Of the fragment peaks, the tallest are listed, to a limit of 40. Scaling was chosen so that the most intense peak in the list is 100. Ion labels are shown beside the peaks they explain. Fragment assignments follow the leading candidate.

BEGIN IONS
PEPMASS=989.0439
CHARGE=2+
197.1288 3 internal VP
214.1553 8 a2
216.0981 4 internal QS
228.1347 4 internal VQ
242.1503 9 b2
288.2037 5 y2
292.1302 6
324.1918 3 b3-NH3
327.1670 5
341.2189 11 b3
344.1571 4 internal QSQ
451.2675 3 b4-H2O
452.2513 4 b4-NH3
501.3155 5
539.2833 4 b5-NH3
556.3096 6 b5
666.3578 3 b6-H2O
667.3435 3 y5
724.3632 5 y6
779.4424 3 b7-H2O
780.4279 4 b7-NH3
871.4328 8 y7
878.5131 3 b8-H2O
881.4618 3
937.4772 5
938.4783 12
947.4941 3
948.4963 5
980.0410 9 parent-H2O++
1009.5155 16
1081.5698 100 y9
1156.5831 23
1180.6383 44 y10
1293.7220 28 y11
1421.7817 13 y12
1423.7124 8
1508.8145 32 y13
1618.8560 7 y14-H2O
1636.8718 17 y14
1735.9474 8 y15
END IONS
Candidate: QLVQSQIVPIFGYSELR, 0.99
Modified residues: none; Mass error: +0.1 ppm; Intensity explained: 80%; Observed mass: 1976.073 Da

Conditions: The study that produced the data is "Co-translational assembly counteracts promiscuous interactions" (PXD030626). The specimen is from Saccharomyces cerevisiae. The sample: material: affinity pull-down eluate. The protease used was trypsin. Acquisition instrument: Orbitrap Fusion Lumos. The software merged each recognised isotope cluster into one peak at charge 1.